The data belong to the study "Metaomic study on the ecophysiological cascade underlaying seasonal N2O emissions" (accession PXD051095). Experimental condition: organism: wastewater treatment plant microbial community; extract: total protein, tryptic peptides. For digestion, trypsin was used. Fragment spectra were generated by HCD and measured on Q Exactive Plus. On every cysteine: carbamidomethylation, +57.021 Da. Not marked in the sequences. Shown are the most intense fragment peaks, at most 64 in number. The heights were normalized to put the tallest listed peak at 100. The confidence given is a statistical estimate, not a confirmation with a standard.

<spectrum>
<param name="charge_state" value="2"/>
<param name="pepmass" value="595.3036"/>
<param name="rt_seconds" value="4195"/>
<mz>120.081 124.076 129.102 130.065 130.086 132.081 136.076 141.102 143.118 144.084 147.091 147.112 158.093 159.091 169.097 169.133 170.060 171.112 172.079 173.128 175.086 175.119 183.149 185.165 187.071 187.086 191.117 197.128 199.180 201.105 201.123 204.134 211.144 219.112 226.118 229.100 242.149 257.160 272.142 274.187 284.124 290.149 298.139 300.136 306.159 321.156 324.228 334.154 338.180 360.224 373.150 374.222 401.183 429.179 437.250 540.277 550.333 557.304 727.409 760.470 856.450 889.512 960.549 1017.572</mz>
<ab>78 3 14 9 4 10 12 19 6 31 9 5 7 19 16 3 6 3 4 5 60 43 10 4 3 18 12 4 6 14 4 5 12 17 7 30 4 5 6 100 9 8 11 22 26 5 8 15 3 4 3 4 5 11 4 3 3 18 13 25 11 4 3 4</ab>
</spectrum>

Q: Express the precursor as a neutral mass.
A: The expression (m/z − 1.00728) × 2 evaluates to 1188.593 Da.

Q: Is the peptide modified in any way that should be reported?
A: None to report.

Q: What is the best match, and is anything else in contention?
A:
1) FWEGLPADVR (prob. 98%)

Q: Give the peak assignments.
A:
  175.12 y1
  274.19 y2
  557.30 y5
  727.41 y7
  856.45 y8
  334.15 b2
  158.09 y1-NH3
  257.16 y2-NH3
  540.28 y5-NH3
  306.16 a2
  284.12 internal PAD
  373.15 internal WEG
  120.08 imm(F)
  159.09 imm(W)

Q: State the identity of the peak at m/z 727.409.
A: The annotation at m/z 727.409 is y7, which stands for the last 7 residues (GLPADVR), charge 1+.

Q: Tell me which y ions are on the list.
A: y1, y2, y5, y7 and y8.

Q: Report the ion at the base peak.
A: m/z 274.187 = y2; the last 2 residues (VR), charge 1+.